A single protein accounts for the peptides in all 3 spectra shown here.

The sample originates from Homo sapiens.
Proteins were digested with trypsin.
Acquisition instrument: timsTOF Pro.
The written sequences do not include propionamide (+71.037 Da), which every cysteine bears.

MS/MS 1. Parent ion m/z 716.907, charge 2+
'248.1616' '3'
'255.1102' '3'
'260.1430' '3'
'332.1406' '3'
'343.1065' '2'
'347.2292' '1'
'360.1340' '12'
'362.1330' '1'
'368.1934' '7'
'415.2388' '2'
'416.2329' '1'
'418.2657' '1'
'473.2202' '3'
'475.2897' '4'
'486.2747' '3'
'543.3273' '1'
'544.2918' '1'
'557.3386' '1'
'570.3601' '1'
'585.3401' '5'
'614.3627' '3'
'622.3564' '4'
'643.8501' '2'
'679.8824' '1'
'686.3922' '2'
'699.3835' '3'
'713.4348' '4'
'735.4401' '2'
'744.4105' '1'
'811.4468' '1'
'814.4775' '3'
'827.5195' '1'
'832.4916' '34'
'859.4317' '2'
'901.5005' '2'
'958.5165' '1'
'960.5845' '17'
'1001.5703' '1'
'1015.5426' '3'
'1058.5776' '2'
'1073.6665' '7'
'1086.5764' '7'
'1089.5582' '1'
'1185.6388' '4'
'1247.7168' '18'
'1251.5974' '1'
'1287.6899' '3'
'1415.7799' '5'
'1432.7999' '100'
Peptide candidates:
1) GQCIKPLFGAVTK | almost certain, 99%
Fragment ions:
- 248.1616: y2
- 332.1406: a3
- 343.1065: b3-NH3
- 347.2292: y3
- 360.1340: b3
- 416.2329: internal CIK
- 418.2657: y4
- 473.2202: b4
- 475.2897: y5
- 486.2747: internal PLFGA
- 544.2918: internal QCIK
- 585.3401: internal PLFGAV
- 622.3564: y6
- 643.8501: b12^2+
- 679.8824: y12-NH3^2+
- 735.4401: y7
- 811.4468: b7
- 814.4775: y8-H2O
- 832.4916: y8
- 958.5165: b8
- 960.5845: y9
- 1015.5426: b9
- 1058.5776: a10
- 1073.6665: y10
- 1086.5764: b10
- 1185.6388: b11
- 1247.7168: y11
- 1432.7999: precursor

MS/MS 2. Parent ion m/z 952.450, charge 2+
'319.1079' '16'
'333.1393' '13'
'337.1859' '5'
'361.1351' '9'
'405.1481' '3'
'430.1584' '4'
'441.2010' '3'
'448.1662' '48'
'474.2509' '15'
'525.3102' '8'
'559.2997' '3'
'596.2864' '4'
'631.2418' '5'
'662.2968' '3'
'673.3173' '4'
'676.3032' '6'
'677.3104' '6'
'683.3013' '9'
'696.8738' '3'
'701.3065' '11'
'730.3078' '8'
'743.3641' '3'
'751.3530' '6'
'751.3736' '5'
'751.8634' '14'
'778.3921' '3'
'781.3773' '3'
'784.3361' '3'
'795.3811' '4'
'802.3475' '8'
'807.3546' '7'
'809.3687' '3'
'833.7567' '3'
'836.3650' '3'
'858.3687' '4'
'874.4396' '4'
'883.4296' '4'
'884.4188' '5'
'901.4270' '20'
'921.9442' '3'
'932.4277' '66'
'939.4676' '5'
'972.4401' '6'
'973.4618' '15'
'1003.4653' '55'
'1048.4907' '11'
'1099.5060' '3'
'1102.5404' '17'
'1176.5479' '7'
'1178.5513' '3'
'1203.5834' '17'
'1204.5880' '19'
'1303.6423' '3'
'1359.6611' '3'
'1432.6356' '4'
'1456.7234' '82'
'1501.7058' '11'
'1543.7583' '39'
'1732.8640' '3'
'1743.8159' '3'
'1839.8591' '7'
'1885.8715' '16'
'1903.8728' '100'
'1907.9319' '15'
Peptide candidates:
1) CWSPGVTVAPEM(+15.99)CPIR | almost certain, 99%
Fragment ions:
- 333.1393: a2
- 361.1351: b2
- 430.1584: b3-H2O
- 448.1662: b3
- 559.2997: y4
- 683.3013: b6-H2O
- 701.3065: b6
- 784.3361: b7-H2O
- 802.3475: b7
- 883.4296: b8-H2O
- 901.4270: b8
- 932.4277: y7
- 939.4676: y8-CH4SO
- 1003.4653: y8
- 1102.5404: y9
- 1203.5834: y10
- 1204.5880: y10 isotope
- 1359.6611: y12
- 1456.7234: y13
- 1543.7583: y14
- 1903.8728: precursor

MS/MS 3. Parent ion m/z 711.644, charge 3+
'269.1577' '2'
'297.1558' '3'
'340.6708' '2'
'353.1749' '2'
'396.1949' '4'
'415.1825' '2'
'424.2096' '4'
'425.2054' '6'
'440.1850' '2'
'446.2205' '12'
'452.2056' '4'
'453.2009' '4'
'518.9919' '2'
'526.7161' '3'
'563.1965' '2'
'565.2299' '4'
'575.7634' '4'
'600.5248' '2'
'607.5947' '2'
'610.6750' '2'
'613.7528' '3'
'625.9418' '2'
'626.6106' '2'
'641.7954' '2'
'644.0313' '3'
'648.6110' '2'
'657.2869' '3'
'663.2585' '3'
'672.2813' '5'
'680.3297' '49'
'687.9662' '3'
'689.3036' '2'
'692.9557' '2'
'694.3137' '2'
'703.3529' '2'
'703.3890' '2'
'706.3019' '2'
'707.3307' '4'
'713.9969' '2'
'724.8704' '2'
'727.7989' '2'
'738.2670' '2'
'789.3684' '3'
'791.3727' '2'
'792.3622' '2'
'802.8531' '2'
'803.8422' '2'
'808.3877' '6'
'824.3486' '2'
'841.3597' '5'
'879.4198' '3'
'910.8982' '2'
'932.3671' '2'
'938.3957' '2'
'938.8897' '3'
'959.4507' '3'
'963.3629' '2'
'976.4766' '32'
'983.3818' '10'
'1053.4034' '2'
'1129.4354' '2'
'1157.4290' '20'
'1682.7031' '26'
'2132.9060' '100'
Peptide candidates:
1) AWGHPCEMCPAQPHPCR | almost certain, 99%
Fragment ions:
- 297.1558: internal PAQ
- 340.6708: y5^2+
- 424.2096: a4
- 446.2205: y3
- 452.2056: b4
- 575.7634: y9^2+
- 663.2585: b11^2+
- 680.3297: y5
- 791.3727: y6-NH3
- 808.3877: y6
- 841.3597: y13^2+
- 879.4198: y7
- 938.3957: y15^2+
- 938.8897: y15^2+ isotope
- 959.4507: y8-NH3
- 976.4766: y8
- 983.3818: b8
- 1129.4354: a9
- 1157.4290: b9
- 2132.9060: precursor

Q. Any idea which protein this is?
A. Fibrillin-1 (FBN1, P35555).